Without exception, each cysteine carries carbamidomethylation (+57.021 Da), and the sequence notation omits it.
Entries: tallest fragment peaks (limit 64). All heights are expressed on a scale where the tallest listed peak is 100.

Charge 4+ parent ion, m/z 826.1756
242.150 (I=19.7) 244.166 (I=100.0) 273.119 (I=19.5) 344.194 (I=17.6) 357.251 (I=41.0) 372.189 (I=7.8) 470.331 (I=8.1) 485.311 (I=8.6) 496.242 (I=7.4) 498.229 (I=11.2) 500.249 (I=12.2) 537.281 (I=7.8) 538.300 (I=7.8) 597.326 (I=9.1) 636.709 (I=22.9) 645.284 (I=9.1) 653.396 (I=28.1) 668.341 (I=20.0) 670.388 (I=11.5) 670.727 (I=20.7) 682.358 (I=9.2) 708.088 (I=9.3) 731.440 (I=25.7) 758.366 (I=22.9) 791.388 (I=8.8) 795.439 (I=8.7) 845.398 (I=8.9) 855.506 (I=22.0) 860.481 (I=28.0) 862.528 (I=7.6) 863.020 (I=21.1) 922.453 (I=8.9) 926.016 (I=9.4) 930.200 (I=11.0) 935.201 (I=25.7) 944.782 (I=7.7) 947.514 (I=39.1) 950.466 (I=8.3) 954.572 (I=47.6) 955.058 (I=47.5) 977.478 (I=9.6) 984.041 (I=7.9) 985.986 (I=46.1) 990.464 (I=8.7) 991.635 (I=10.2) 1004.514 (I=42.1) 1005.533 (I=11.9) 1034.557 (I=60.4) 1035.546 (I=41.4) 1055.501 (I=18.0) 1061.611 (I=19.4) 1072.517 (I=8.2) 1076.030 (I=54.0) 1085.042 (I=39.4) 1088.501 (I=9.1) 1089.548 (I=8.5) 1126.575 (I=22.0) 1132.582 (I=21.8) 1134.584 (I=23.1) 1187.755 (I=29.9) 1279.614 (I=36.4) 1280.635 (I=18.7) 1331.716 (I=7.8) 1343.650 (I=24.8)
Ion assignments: 244.166: y2; 273.119: int GQS; 357.251: y3; 470.331: y4; 645.284: b6; 731.440: y6; 758.366: b7; 845.398: b8; 860.481: y7; 944.782: b28^3; 947.514: y8; 950.466: b19^2; 977.478: b20-NH3^2; 985.986: b20^2; 1034.557: y9; 1076.030: b22-H2O^2; 1085.042: b22^2; 1134.584: b23^2; 1331.716: y12
What it could be:
1. DKSENALSGGQSSLFIHAGAPTVSSENFILPK, very likely, 90%
Modified residues: none | Chemical formula: C145H229N39O49 | Error: +3.2 ppm | Intensity explained: 41% | Bonds covered: 13 of 31 | Residues whose order the peaks leave open: D1-A6, G9-G19, P21-T22, N27-F28, P31-K32

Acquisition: The sample originates from Homo sapiens. The proteins had been digested by trypsin. Peptide fragmentation: HCD.